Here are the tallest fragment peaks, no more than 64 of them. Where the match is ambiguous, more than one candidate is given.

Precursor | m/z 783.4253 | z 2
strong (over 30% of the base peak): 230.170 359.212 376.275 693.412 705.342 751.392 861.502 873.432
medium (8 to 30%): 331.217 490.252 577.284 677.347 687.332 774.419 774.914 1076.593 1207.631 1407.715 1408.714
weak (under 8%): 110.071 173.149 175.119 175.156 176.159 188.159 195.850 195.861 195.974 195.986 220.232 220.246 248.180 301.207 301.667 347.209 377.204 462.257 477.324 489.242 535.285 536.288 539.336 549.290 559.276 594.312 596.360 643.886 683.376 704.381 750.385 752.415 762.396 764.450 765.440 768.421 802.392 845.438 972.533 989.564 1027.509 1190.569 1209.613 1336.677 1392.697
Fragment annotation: {"y1": 376.275, "y2": 539.336, "y3": 596.360, "y4": 693.412, "y5": 764.450, "y6": 861.502, "y7": 989.564, "y8": 1076.593, "y9": 1207.631, "b1": 359.212, "b2": 490.252, "b3": 577.284, "b4": 705.342, "b5": 802.392, "b6": 873.432, "b8": 1027.509, "b9": 1190.569, "y7-NH3": 972.533, "b3-H2O": 559.276, "b4-H2O": 687.332, "a1": 331.217, "a2": 462.257, "a3": 549.290, "a4": 677.347, "a6": 845.438, "prec-H2O 2+": 774.419, "prec-NH3 2+": 774.914, "intact tag": 230.170}
Top hit: [+229.1629]-EMSQPAPGYK[+229.1629]
Confidence: confident
Alternatives: n/a
Formula: C64[13C]8H114N14[15N]2O20S | Matched intensity: 76% | Cleavages seen: 9 of 9 | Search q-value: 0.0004 | Measured neutral mass: 1564.836 Da | Order not shown by the fragments: none

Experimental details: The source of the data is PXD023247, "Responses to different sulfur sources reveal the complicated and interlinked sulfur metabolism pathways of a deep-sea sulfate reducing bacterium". The sample is from Oceanidesulfovibrio marinus. Experimental condition: run type: fraction series; strain: CS1; material: cells. The digest was prepared with trypsin. Spectra were acquired by HCD fragmentation; the instrument was Q Exactive Plus.